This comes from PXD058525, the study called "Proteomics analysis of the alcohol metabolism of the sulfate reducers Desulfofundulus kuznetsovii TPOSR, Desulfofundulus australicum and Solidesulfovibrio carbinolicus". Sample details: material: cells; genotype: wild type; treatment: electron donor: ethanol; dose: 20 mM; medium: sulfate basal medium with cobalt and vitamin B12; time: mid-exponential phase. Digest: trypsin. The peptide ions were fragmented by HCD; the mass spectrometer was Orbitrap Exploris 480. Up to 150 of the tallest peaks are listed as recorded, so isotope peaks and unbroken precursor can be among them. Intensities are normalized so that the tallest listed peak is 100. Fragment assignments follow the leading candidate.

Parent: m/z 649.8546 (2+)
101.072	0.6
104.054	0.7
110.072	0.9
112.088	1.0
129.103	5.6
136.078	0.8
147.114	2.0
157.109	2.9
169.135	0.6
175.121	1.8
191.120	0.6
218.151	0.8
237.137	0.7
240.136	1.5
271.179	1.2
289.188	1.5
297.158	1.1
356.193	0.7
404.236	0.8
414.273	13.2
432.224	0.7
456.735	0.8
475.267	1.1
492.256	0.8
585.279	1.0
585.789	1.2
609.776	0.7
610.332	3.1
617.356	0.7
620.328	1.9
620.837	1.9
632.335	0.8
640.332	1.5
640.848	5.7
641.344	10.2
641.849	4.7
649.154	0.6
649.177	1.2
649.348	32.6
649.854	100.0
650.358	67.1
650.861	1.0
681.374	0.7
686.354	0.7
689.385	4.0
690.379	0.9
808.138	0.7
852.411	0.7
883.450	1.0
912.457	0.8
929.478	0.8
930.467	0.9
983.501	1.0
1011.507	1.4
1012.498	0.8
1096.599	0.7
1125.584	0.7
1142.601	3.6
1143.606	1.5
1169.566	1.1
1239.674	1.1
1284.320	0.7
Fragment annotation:
649.854,p 2+
650.358,p 2+ isotope
641.344,p-NH3 2+
640.848,p-H2O 2+
641.849,p-NH3 2+ isotope
689.385,y6
1142.601,y11
610.332,b6
157.109,y1-H2O
175.121,y1
1143.606,y11 isotope
1011.507,b10
271.179,y2-NH3
297.158,b6-NH3 2+
650.861,p 2+ 2nd isotope
883.450,b9
112.088,R-NH3 immonium
1125.584,y11-NH3
104.054,M immonium
681.374,b7
237.137,b2-NH3
101.072,Q immonium
Proposed peptide: RPVAADAMAQLR (99%)
PTMs: none; Molecular formula: C54H95N19O16S; Calculated monoisotopic mass: 1297.6925 Da; Precursor error: +1.7 ppm; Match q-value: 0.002; Protein match: Phosphate uptake regulator PhoU (C3Y92_05230, A0A4P6HJB1); Residues the ladder does not order: P2-D6, M8-A9